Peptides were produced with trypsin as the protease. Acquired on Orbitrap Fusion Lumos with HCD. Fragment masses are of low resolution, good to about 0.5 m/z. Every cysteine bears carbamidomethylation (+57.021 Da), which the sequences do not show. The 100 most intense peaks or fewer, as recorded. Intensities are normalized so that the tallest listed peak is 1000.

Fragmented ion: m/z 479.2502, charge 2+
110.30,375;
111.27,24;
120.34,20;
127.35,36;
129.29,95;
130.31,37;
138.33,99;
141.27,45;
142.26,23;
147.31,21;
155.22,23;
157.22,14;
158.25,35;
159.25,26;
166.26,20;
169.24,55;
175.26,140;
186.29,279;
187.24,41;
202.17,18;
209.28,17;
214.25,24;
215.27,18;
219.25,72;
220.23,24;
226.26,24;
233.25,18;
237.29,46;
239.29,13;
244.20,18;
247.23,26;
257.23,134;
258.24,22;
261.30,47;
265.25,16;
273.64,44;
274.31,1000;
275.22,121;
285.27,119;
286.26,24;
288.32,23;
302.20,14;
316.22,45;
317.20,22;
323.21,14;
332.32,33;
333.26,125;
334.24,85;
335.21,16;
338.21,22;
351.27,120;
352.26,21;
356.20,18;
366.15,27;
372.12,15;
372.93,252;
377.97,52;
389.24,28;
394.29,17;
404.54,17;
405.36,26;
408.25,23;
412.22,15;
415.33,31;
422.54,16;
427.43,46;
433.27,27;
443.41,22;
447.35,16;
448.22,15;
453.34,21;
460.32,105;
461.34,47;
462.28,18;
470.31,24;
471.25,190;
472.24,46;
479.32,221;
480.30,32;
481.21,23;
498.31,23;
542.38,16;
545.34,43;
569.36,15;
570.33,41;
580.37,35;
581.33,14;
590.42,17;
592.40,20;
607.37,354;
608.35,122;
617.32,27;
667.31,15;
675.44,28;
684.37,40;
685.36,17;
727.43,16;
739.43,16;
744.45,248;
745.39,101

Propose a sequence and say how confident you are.
NVHFADVR
Confidence: 99%

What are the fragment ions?
175.26 = y1 | 274.31 = y2 | 389.24 = y3 | 460.32 = y4 | 607.37 = y5 | 744.45 = y6 | 372.93 = y6++ | 214.25 = b2 | 351.27 = b3 | 498.31 = b4 | 285.27 = b5++ | 684.37 = b6 | 257.23 = y2-NH3 | 333.26 = b3-H2O | 186.29 = a2 | 110.30 = immonium H | 352.26 = b3 isotope | 608.35 = y5 isotope | 685.36 = b6 isotope | 745.39 = y6 isotope

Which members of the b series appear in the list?
b2, b3, b4, b5 and b6.

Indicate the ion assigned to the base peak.
m/z 274.31 is due to y2, that is, the last 2 residues (VR), charge 1+.

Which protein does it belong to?
Uncharacterized protein (Tb09.160.0760, Q38FW3), residues 364 to 371.